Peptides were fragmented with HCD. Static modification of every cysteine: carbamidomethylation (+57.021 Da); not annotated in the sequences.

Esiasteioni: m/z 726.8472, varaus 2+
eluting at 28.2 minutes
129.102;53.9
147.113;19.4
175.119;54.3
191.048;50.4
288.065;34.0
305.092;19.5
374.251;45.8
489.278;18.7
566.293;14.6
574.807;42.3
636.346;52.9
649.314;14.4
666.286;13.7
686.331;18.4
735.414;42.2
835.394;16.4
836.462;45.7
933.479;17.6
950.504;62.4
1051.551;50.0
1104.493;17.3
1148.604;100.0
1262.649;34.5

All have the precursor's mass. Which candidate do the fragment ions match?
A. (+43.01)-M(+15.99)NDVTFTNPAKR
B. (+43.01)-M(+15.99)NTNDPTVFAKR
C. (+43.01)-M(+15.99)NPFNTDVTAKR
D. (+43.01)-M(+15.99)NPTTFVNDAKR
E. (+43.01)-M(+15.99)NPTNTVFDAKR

E, (+43.01)-M(+15.99)NPTNTVFDAKR. Count the b and y ions that match: 7 for A, 7 for B, 8 for C, 10 for D and 13 for E.

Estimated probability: 99%
Peaks accounted for:
175.119 y1
191.048 b1
288.065 b2-NH3
305.092 b2
374.251 y3
489.278 y4
566.293 y10-NH3(2+)
574.807 y10(2+)
636.346 y5
735.414 y6
836.462 y7
933.479 y8-NH3
950.504 y8
1051.551 y9
1148.604 y10
1262.649 y11